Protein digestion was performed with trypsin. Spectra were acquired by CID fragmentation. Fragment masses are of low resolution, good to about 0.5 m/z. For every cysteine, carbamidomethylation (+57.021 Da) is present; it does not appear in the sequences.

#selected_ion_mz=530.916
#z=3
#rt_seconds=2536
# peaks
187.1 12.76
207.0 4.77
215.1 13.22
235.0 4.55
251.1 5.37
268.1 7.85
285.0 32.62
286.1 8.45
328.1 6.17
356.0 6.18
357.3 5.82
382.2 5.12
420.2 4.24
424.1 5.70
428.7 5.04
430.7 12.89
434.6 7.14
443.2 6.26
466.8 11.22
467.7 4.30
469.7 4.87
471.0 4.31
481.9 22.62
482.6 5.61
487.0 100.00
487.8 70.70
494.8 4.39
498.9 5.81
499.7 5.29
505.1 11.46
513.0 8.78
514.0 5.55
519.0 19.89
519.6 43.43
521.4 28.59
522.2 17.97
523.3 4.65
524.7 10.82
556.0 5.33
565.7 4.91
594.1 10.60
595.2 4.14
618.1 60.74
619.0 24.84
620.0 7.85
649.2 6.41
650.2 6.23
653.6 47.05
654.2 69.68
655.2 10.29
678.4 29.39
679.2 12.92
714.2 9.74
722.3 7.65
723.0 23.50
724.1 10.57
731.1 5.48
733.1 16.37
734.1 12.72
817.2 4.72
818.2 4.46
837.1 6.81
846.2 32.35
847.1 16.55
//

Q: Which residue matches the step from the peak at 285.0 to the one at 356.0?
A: The observed gap, 71.0, agrees with the residue mass of alanine (A), 71.0.

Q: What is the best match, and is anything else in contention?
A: FHAFDLHEGQFDK
Reliability: 98%
Alternatives: nothing close

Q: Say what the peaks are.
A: b2 285.0, a3 328.1, b3 356.0, y7^2+ 430.7, b7^2+ 434.6, y12^3+ 481.9, y8^2+ 487.0, y5 594.1, y5 isotope 595.2, b5 or y10^2+ 618.1, y11^2+ 654.2, y12^2+ 722.3, b12^2+ or y6 723.0, b6 731.1

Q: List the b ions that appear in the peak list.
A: b2, b3, b6 and b7.

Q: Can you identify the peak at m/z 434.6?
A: m/z 434.6 corresponds to b7^2+, i.e. the first 7 residues (FHAFDLH), charge 2+.

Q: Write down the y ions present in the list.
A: y5, y7, y8, y11 and y12.